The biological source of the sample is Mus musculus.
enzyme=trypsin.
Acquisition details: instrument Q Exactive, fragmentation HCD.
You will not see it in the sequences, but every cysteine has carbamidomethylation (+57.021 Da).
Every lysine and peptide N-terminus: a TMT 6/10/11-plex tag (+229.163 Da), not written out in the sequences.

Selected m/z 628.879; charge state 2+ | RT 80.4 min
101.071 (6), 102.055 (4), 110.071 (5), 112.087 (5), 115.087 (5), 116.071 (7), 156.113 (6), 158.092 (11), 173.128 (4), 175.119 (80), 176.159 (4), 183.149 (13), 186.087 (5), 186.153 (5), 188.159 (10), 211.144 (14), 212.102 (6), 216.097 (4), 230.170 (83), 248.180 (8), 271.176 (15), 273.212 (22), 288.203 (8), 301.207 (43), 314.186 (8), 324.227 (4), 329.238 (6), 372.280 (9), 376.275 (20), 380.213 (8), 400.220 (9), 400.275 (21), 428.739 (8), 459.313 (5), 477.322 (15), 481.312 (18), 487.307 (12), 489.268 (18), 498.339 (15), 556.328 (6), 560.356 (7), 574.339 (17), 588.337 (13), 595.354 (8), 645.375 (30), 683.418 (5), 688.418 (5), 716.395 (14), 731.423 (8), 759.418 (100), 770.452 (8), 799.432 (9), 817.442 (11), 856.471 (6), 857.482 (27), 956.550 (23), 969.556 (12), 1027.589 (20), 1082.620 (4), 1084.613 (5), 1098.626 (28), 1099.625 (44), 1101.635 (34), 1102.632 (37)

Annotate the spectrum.
175.119 -> y1, 288.203 -> y2, 498.339 -> y4, 683.418 -> y6, 770.452 -> y7, 857.482 -> y8, 956.550 -> y9, 301.207 -> b1, 400.275 -> b2, 487.307 -> b3, 574.339 -> b4, 645.375 -> b5, 759.418 -> b6, 856.471 -> b7, 969.556 -> b8, 158.092 -> y1-NH3, 271.176 -> y2-NH3, 481.312 -> y4-NH3, 595.354 -> y5-NH3, 556.328 -> b4-H2O, 273.212 -> a1, 372.280 -> a2, 459.313 -> a3, 731.423 -> a6, 183.149 -> int PL-CO, 186.087 -> int AN, 211.144 -> int PL, 212.102 -> int NP, 324.227 -> int PLL, 112.087 -> Imm-R-NH3, 230.170 -> whole tag

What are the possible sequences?
1. AVSSANPLLR (confidence 0.99)

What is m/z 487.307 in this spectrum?
The signal at m/z 487.307 corresponds to b3, namely the first 3 residues (AVS), charge 1+.

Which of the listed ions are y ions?
y1, y2, y4, y6, y7, y8 and y9.